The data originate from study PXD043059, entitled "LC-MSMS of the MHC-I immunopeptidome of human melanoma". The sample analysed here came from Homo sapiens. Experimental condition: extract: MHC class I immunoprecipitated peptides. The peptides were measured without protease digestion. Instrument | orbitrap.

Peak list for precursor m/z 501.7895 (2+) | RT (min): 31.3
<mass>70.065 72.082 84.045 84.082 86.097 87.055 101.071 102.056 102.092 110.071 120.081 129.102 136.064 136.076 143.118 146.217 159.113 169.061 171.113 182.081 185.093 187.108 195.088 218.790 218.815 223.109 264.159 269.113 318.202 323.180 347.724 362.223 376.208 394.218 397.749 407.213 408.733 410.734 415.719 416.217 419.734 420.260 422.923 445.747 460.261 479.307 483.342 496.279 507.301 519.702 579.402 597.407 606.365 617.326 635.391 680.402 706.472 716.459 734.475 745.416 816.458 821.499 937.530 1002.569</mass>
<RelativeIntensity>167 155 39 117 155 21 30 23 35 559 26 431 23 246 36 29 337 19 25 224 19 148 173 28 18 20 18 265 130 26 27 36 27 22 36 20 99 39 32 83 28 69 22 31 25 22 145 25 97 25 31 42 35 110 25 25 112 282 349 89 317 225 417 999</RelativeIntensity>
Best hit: HGKAIKVSY
Confidence in the match: 0.99
Other candidates: none
Modified residues: none
Calculated monoisotopic mass: 1001.5658 Da
Precursor mass error: -1.4 ppm
Matched intensity: 63%
Bond coverage: 7 of 8
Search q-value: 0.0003
Protein: Glycogen debranching enzyme (AGL, P35573)
Neutral mass: 1001.564 Da
Residues the ladder does not order: H1-G2
Assignments: immonium V = 72.082, immonium K-NH3 = 84.082, immonium L/I = 86.097, immonium H = 110.071, immonium Y = 136.076, internal VS-CO = 159.113, y1 = 182.081, internal VS = 187.108, b2 = 195.088, y2 = 269.113, b6++ = 318.202, b3 = 323.180, b4-H2O = 376.208, b4 = 394.218, a5 = 479.307, y4 = 496.279, b5 = 507.301, b6 = 635.391, y6 = 680.402, a7 = 706.472, b7-H2O = 716.459, b7 = 734.475, b8 = 821.499, precursor = 1002.569